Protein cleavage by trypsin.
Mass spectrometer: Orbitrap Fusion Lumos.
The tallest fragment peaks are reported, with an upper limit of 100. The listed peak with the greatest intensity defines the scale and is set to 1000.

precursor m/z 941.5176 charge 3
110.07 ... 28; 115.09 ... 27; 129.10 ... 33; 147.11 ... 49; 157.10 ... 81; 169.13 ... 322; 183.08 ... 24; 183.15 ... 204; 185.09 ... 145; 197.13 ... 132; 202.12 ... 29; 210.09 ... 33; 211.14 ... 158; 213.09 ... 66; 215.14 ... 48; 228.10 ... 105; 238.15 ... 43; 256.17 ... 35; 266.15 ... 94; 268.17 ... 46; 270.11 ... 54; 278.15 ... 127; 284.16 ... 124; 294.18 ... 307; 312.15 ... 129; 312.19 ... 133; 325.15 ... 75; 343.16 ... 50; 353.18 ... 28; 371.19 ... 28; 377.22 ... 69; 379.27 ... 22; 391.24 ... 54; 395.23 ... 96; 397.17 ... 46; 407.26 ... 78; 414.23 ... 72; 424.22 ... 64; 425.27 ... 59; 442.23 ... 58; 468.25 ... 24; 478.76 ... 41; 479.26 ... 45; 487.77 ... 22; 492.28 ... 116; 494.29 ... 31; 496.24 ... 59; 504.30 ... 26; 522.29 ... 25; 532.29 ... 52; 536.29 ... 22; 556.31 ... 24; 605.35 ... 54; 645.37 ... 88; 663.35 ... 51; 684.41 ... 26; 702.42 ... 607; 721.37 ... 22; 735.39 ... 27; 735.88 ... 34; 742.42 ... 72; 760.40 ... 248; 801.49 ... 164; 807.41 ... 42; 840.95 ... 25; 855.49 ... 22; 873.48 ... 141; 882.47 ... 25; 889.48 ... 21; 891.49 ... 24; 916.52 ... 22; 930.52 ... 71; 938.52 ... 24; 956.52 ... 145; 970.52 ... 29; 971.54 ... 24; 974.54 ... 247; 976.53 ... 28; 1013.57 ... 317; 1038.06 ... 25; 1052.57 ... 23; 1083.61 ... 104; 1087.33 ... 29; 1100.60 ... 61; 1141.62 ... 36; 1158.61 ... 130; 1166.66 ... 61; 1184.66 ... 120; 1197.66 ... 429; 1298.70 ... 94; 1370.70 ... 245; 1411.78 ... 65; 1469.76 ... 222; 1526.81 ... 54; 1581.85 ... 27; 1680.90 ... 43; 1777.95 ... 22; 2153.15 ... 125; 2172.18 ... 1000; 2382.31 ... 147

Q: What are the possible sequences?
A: ASSPVPLPPVTHLDLTPSPDVPLTIMK
Reliability: 99%

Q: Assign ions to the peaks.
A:
702.42 → y6
1197.66 → y11
1013.57 → y9
294.18 → y5-18^2+
801.49 → y7
312.19 → int(LTP)
278.15 → y2
2153.15 → y20-18
284.16 → int(SPV)
492.28 → y4
228.10 → b3-18
395.23 → int(PPVT)
266.15 → int(SPV-18)
1298.70 → y12
645.37 → int(PPVTHL)
407.26 → int(PVPL)
325.15 → b4-18
414.23 → a5
1411.78 → p^2+
424.22 → b5-18
1100.60 → y10
496.24 → int(PSPDV)
425.27 → int(PLTI)
442.23 → b5
391.24 → y3
1526.81 → y14
532.29 → int(PPVTH)
663.35 → int(PVTHLD)
343.16 → b4
147.11 → y1
397.17 → int(PSPD)
479.26 → int(HLDL)
129.10 → y1-18
110.07 → immonium H
371.19 → int(SSPV)
684.41 → y6-18
522.29 → int(PDVPL)
556.31 → int(PLTIM)
916.52 → y8

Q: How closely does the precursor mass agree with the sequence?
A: The computed m/z is 941.5173; the error is therefore +0.4 ppm.

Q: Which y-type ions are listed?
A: y1, y2, y3, y4, y6, y7, y8, y9, y10, y11, y12 and y14.

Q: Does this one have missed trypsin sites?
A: No missed cleavages.

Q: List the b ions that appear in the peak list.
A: b4 and b5.